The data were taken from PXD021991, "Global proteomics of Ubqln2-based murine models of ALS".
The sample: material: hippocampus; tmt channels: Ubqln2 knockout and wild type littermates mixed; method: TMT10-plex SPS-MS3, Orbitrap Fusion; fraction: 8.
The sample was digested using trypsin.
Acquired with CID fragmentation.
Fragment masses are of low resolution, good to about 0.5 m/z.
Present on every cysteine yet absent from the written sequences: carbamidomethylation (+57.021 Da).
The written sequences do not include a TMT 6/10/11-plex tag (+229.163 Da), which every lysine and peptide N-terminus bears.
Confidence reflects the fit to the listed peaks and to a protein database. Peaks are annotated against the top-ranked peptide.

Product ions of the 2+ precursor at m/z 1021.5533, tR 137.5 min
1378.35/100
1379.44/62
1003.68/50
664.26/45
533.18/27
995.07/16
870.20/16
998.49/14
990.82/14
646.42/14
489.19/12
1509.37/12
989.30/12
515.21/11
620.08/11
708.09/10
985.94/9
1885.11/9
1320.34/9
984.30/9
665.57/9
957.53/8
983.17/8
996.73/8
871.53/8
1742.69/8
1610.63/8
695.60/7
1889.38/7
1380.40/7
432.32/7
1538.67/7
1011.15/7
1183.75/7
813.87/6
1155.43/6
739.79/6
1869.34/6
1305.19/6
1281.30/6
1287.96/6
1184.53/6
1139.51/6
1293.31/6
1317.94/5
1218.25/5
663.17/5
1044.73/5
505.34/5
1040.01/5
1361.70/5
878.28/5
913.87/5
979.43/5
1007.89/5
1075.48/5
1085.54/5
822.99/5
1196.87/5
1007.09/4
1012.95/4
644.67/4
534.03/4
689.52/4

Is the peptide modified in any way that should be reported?
Nope.

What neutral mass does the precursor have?
2041.092 Da, found by subtracting 1.00728 from the m/z and multiplying the difference by 2.

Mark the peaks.
432.32 b2
505.34 a3
515.21 b3-H2O
533.18 b3
534.03 b3 isotope
646.42 b4-H2O
664.26 b4
870.20 y8
871.53 y16^2+
957.53 b7
998.49 y9
1085.54 y10
1155.43 b9-NH3
1361.70 y13-NH3
1378.35 y13
1379.44 y13 isotope
1610.63 y15

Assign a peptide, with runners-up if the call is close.
1. AMTMPPVSQPEGSIVLR (99%)

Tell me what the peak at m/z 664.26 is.
That peak, m/z 664.26, is b4: the first 4 residues (AMTM), charge 1+.

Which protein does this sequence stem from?
Spectrin beta chain (Sptbn2, Q68FG2, Mus musculus), residues 2352 to 2368.

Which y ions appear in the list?
y8, y9, y10, y13, y15 and y16.